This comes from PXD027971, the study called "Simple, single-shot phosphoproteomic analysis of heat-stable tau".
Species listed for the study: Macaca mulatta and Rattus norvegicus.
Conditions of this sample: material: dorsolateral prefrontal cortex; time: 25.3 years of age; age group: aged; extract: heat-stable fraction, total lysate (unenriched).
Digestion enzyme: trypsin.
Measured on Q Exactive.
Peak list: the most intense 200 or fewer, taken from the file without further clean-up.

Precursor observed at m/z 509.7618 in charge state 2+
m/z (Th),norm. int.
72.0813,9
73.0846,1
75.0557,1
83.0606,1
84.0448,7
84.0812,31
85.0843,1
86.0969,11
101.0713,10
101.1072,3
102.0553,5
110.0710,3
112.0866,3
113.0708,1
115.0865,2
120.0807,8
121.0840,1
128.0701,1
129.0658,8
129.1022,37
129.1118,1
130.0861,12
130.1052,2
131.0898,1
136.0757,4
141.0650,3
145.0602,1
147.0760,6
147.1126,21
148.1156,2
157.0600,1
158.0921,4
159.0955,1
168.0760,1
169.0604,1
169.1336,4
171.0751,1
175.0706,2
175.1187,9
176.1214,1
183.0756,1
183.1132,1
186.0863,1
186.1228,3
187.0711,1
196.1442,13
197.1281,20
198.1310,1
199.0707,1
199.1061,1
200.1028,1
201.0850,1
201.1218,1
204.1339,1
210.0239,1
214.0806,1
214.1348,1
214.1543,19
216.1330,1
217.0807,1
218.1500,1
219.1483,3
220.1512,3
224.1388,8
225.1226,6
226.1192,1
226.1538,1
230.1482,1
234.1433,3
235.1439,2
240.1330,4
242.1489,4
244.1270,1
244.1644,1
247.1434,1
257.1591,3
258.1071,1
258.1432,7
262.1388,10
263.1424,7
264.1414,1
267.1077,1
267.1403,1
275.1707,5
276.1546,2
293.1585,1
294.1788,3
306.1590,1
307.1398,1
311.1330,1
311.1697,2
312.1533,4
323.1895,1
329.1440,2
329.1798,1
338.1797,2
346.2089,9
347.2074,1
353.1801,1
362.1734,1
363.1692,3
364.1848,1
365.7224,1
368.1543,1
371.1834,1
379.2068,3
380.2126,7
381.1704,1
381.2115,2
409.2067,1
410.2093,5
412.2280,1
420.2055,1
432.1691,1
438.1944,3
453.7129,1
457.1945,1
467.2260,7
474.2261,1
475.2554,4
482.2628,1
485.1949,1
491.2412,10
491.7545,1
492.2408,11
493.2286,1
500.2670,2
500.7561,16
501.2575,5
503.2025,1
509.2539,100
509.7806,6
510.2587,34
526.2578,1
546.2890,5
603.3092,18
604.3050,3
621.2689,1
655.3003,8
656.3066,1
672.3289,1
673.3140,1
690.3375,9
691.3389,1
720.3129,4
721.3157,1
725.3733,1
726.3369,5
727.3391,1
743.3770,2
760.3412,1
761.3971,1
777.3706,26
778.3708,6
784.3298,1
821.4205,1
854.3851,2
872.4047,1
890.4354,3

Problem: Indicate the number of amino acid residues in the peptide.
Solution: It contains 10 residues.

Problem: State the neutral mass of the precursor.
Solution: M = (m/z − 1.00728) × 2 = 1017.509 Da.

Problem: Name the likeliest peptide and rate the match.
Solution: QLSSGAEAQK
Chance of being right: 99%
Alternative assignments: none in contention

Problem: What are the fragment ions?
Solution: 84.0448 E-18 immonium, 84.0812 K-17 immonium, 85.0843 K-17 immonium isotope, 86.0969 L/I immonium, 101.0713 a1, 101.1072 K immonium, 102.0553 E immonium, 129.0658 int GA, 129.1022 y1-18, 130.0861 y1-17, 130.1052 y1-18 isotope, 131.0898 y1-17 isotope, 145.0602 int SG, 147.0760 int SS-28, 147.1126 y1, 148.1156 y1 isotope, 157.0600 int SS-18, 175.0706 int SS, 183.0756 int AE-18, 183.1132 int LS-18, 200.1028 int AQ, 201.0850 int AE, 201.1218 int LS, 214.1543 a2, 224.1388 b2-18, 225.1226 b2-17, 242.1489 b2, 257.1591 y2-18, 258.1071 int GAE, 258.1432 y2-17, 275.1707 y2, 293.1585 y6-18(2+), 311.1330 int EAQ-18, 311.1697 b3-18, 312.1533 b3-17, 329.1440 int EAQ, 329.1798 b3, 346.2089 y3, 475.2554 y4, 500.7561 precursor-18(2+), 501.2575 precursor-18(2+) isotope, 526.2578 b6-18, 546.2890 y5, 603.3092 y6, 655.3003 b7-18, 656.3066 b7-18 isotope, 672.3289 y7-18, 673.3140 b7, 690.3375 y7, 691.3389 y7 isotope, 726.3369 b8-18, 727.3391 b8-18 isotope, 760.3412 y8-17, 777.3706 y8, 778.3708 y8 isotope, 854.3851 b9-18, 872.4047 b9

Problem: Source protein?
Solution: TP53-binding protein 1 (TP53BP1, H9EW55, Macaca mulatta), residues 879 to 888; number of other genes with the same peptide: 1.

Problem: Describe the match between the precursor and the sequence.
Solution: Since the calculated m/z is 509.7618, the error works out to 0.0 ppm.

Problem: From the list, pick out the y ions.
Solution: y1, y2, y3, y4, y5, y6, y7 and y8.